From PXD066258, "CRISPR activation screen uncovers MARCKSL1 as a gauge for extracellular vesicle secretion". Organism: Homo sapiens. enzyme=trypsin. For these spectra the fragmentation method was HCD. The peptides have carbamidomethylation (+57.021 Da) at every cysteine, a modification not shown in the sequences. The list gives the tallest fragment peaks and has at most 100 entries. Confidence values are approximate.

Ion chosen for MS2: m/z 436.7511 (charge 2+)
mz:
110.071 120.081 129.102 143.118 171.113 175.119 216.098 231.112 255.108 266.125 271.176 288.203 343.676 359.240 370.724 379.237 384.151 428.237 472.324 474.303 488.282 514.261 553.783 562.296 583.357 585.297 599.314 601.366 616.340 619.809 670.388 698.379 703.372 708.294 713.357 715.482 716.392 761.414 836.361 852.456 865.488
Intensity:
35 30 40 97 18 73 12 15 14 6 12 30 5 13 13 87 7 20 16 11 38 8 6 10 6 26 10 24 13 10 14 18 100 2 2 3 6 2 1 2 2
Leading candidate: DRELALR [very likely, 90%]
Error: +0.1 ppm | Matched intensity: 44% | Backbone bonds with an ion: 6 of 6
Peak labels: {"175.119": "y1", "288.203": "y2", "359.240": "y3", "472.324": "y4", "601.366": "y5", "379.237": "y6++", "514.261": "b4", "585.297": "b5", "698.379": "b6", "271.176": "y2-NH3", "583.357": "y5-H2O", "370.724": "y6-NH3++", "255.108": "b2-NH3", "384.151": "b3-NH3", "670.388": "a6", "428.237": "p-NH3++"}